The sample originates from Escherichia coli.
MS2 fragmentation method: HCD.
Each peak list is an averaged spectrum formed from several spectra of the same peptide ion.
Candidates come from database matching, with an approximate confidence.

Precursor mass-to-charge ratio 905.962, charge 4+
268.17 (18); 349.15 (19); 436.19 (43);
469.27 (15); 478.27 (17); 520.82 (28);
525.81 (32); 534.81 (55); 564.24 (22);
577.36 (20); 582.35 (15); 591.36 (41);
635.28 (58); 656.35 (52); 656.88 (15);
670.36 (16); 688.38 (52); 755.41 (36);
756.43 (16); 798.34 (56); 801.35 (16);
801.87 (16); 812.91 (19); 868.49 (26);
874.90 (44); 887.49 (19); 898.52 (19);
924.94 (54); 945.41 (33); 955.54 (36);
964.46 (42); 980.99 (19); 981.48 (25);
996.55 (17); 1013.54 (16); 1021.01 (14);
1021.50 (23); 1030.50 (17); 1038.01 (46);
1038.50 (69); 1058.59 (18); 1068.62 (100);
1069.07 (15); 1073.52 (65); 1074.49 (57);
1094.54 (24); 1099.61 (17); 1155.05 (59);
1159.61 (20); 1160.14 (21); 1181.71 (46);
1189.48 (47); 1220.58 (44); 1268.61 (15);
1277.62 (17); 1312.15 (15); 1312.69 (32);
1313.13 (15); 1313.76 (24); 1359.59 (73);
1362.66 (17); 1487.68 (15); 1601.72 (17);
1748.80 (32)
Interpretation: Q(-17.03)KHPTIPIGLLMYANLVFNKGIDEFYAQC(+57.02)EK 99%
PTMs: cyclisation to pyroglutamate on Q1 and carbamidomethylation on C29
Theoretical neutral mass: 3619.8207 Da
Explained intensity: 67%
Cleavages seen: 21 of 30
Protein: Tryptophan synthase alpha chain (trpA, P0A877)
Protein's organism: Escherichia coli
Order not shown by the fragments: Q1-I6, P7-I8, D23-E24, C29-K31
Matched peaks: 436.19 y3, 564.24 y4, 635.28 y5, 798.34 y6, 945.41 y7, 1189.48 y9, 1359.59 y11, 1487.68 y12, 1601.72 y13, 1748.80 y14, 874.90 y14(2+), 980.99 y16(2+), 1038.01 y17(2+), 1073.52 y18(2+), 1155.05 y19(2+), 1220.58 y20(2+), 688.38 b6, 898.52 b8, 955.54 b9, 478.27 b9(2+), 1068.62 b10, 534.81 b10(2+), 1181.71 b11, 591.36 b11(2+), 656.88 b12(2+), 887.49 b16(2+), 1160.14 b21(2+), 1268.61 y21-17(2+), 670.36 b6-18, 469.27 b9-18(2+), 525.81 b10-18(2+), 582.35 b11-18(2+), 1058.59 b19-18(2+), 268.17 int PIG, 349.15 int YAN, 981.48 y16(2+) 13C, 1038.50 y17(2+) 13C